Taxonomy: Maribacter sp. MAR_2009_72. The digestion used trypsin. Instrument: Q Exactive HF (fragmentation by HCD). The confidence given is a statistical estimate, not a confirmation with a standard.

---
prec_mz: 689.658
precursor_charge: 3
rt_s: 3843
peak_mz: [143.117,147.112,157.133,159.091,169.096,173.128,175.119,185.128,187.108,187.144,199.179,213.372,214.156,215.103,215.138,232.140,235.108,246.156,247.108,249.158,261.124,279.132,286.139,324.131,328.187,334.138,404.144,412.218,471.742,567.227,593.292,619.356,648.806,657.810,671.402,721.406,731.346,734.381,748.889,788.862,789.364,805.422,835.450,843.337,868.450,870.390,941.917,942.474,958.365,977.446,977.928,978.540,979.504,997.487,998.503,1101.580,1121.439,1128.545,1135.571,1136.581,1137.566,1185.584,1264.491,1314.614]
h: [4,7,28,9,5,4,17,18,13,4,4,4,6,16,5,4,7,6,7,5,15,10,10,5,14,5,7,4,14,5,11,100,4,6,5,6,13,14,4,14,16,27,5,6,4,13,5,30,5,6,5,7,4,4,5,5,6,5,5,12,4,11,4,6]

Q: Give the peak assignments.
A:
175.119: y1 +R
246.156: y2 +A
619.356: y5 +PYI
734.381: y6 +D
805.422: y7 +A
942.474: y8 +H
471.742: y8^2
1128.545: y9 +W
1185.584: y10 +G
593.292: y10^2
1314.614: y11 +E
657.810: y11^2
731.346: y12^2 +F
788.862: y13^2 +D
870.390: y14^2 +Y
941.917: y15^2 +E[Methyl]
977.446: y16^2 +A
185.128: b2 +LA
328.187: b3 +E[Methyl]
648.806: y11-H2O^2
157.133: a2
187.108: AE[Methyl]-CO internal
215.103: AE[Methyl] internal
261.124: PY internal
324.131: HAD internal
334.138: FEG internal
159.091: immonium W
789.364: y13^2 13C

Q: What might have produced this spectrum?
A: LAE[Methyl]YDFEGWHADPYIAR
Assignment confidence: probable

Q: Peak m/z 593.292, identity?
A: m/z 593.292 represents y10^2, namely the last 10 residues (GWHADPYIAR), charge 2+.

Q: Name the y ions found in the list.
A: y1, y2, y5, y6, y7, y8, y9, y10, y11, y12, y13, y14, y15 and y16.